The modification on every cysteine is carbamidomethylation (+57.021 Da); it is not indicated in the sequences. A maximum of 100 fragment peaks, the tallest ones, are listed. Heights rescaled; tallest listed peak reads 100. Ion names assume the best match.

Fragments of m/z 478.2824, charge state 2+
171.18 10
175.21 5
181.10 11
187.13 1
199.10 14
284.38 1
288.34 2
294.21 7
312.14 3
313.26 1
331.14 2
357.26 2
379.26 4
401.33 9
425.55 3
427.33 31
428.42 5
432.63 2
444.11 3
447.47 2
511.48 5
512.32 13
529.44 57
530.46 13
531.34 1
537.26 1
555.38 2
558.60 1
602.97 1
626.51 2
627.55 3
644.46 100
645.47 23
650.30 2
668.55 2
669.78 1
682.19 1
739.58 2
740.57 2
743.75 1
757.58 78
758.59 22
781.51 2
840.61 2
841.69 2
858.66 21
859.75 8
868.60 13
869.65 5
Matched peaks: 175.21 y1+ +R, 288.34 y2+ +I, 401.33 y3+ +L, 529.44 y4+ +Q, 644.46 y5+ +N(+0.98), 757.58 y6+ +I, 379.26 y6++, 858.66 y7+ +T, 199.10 b2+ +PT, 312.14 b3+ +I, 427.33 b4+ +N(+0.98), 555.38 b5+ +Q, 781.51 b7+ +LI, 511.48 y4-H2O+, 512.32 y4-NH3+, 626.51 y5-H2O+, 627.55 y5-NH3+, 840.61 y7-H2O+, 181.10 b2-H2O+, 294.21 b3-H2O+, 650.30 b6-H2O+, 171.18 a2+, 428.42 b4+ isotope, 530.46 y4+ isotope, 645.47 y5+ isotope, 758.59 y6+ isotope, 859.75 y7+ isotope
Rank 1: PTIN(+0.98)QLIR
Estimated confidence: 98%
Runners-up: none close
Monoisotopic mass: 954.5498 Da | Precursor error: +0.4 ppm | Precursor neutral mass: 954.550 Da | Order not fixed by the main ion series: none

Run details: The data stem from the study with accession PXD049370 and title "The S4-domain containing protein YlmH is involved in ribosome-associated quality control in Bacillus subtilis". Organism: Bacillus subtilis subsp. subtilis str. 168. Experimental condition: strain: 168; material: cells; medium: LB; extract: anti-FLAG affinity pull-down, in-gel tryptic digest. Cleaved with trypsin. The experiment used Q Exactive Plus as its mass spectrometer. Fragments were measured at unit resolution, so match them within 0.5 m/z.